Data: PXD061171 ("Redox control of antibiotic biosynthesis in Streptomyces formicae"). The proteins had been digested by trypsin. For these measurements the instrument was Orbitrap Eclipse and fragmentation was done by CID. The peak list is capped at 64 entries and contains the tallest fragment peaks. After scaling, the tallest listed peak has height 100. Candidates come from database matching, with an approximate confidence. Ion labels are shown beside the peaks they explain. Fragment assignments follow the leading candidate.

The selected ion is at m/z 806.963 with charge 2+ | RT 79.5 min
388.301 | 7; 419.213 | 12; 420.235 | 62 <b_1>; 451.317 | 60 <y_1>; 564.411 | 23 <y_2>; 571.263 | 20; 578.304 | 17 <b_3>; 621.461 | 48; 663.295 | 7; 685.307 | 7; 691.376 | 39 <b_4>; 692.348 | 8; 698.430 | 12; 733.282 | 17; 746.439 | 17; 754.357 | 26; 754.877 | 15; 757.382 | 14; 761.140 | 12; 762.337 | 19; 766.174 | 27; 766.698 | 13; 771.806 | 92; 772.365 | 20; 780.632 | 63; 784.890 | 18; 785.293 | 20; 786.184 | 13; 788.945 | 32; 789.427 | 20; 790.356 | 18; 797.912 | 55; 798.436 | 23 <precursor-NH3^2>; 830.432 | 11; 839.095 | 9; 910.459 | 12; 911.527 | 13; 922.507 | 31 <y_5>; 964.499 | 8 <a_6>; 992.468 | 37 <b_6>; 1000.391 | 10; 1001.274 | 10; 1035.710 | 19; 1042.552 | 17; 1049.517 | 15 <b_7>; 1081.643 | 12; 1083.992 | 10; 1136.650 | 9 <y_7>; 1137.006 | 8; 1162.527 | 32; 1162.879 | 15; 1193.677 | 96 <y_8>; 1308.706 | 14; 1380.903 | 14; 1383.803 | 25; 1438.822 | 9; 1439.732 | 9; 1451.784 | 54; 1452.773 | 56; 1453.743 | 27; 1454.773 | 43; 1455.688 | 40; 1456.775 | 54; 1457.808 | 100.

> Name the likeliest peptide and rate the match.
(tmtpro)-N(deam)GTLDWGLK(tmtpro)
Conf.: 99%

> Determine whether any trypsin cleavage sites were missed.
No missed sites.